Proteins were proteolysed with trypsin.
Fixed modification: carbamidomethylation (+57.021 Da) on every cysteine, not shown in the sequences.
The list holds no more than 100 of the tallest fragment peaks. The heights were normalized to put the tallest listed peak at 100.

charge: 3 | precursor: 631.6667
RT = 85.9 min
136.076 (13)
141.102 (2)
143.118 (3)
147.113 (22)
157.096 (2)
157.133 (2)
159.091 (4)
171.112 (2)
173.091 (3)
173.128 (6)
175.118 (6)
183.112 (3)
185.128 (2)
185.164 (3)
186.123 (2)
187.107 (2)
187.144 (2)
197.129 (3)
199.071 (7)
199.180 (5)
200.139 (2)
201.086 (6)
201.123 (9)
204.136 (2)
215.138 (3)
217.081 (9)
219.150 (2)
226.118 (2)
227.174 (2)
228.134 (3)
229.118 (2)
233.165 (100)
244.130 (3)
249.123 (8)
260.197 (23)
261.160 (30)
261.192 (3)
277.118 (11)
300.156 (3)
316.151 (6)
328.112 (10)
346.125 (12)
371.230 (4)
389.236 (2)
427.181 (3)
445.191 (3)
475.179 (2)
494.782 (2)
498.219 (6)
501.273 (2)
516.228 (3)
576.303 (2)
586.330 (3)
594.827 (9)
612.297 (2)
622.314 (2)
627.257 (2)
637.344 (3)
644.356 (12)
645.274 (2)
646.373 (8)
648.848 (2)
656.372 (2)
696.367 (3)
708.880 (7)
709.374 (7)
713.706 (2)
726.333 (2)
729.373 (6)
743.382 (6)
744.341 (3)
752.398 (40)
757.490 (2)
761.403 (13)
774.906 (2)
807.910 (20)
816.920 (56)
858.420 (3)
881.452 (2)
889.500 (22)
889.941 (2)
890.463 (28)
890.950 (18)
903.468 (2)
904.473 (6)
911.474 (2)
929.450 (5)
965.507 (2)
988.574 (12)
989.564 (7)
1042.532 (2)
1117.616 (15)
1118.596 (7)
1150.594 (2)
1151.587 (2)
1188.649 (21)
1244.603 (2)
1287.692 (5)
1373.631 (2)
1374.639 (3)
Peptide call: LFESEVAEVKDGTVEIK 99%
Modified residues: none; Calculated mass: 1891.9779 Da; Mass error: +0.2 ppm; Cleavages seen: 14 of 16; Order not shown by the fragments: G12-V14
Labelled peaks: {"a2": 233.165, "y15²⁺": 816.920, "y14²⁺": 752.398, "b2": 261.160, "y16²⁺": 890.463, "y2": 260.197, "y1": 147.113, "y8": 889.500, "y11": 1188.649, "y15-H2O²⁺": 807.910, "y10": 1117.616, "y7": 761.403, "y12²⁺": 644.356, "internal ESE": 346.125, "y9": 988.574, "internal FE": 277.118, "internal ESE-H2O": 328.112, "y11²⁺": 594.827, "internal ES": 217.081, "internal TV": 201.123, "internal FE-CO": 249.123, "y6": 646.373, "internal ES-H2O": 199.071, "y13²⁺": 708.880, "y7-H2O": 743.382, "internal AE": 201.086, "internal SEV": 316.151, "internal TV-CO": 173.128, "y3-H2O": 371.230, "internal EVA": 300.156, "internal ESEV": 445.191, "internal AE-CO": 173.091, "internal TV-H2O": 183.112, "internal VA-CO": 143.118, "internal KD": 244.130, "y3": 389.236, "y16-H2O²⁺": 881.452, "internal EV": 229.118, "y9²⁺": 494.782, "internal VA": 171.112}